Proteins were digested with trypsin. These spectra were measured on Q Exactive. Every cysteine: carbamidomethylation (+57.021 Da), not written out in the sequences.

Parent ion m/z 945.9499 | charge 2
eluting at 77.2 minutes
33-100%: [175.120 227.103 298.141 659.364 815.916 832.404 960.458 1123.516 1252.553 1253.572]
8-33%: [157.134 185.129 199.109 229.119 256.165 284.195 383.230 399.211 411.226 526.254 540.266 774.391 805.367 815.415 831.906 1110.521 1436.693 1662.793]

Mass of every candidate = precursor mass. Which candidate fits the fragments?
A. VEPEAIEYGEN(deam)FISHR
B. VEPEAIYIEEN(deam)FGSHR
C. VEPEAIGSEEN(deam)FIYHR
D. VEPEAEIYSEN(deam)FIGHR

Option A, VEPEAIEYGEN(deam)FISHR. Matched b and y ions: 12 for A, 8 for B, 7 for C and 8 for D.

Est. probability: 99%
Interpreted peaks: int(AI-28) (157.134), y(1) (175.120), int(AI) (185.129), int(EP-28) (199.109), int(EP) (227.103), b(2) (229.119), int(PEA) (298.141), y(3) (399.211), int(PEAI) (411.226), b(5) (526.254), int(PEAIE) (540.266), y(5) (659.364), y(6) (774.391), y(14)^2+ (831.906), y(14)^2+ 13C (832.404), y(8) (960.458), y(9) (1123.516), y(10) (1252.553), y(12) (1436.693), y(14) (1662.793)